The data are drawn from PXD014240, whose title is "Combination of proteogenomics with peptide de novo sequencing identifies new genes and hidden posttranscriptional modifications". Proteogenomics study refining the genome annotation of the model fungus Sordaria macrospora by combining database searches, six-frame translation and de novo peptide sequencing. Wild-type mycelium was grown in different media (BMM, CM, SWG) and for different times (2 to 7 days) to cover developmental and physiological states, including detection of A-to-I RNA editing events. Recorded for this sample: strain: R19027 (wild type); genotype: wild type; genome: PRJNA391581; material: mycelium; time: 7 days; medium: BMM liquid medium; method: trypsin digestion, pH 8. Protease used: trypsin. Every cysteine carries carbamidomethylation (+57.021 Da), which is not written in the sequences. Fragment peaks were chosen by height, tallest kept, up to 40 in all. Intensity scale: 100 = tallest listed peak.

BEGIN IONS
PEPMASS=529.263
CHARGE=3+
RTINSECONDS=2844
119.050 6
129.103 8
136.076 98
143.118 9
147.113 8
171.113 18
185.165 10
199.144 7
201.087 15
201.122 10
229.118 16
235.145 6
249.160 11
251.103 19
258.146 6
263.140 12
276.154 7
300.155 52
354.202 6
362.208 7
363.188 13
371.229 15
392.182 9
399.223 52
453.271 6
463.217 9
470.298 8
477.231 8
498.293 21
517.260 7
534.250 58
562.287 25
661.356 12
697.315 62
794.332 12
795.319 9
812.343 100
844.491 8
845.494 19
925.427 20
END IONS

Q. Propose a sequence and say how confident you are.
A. VAEVVYIDYGNSEK 99%

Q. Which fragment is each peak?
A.
m/z 129.103: y1-H2O
m/z 136.076: imm(Y)
m/z 143.118: a2
m/z 147.113: y1
m/z 171.113: b2
m/z 199.144: int. VV
m/z 201.087: int. AE
m/z 201.122: int. EV-CO
m/z 229.118: int. EV
m/z 235.145: int. VY-CO
m/z 258.146: y2-H2O
m/z 263.140: int. VY
m/z 276.154: y2
m/z 300.155: b3
m/z 362.208: int. VVY
m/z 363.188: y3
m/z 371.229: a4
m/z 392.182: int. YID
m/z 399.223: b4
m/z 463.217: y8^2
m/z 470.298: a5
m/z 477.231: y4
m/z 498.293: b5
m/z 534.250: y5
m/z 661.356: b6
m/z 697.315: y6
m/z 794.332: y7-H2O
m/z 795.319: y7-NH3
m/z 812.343: y7
m/z 925.427: y8

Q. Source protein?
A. Probable endonuclease LCL3 (SMACR_05033, A0A8S9A2R0), residues 727 to 740.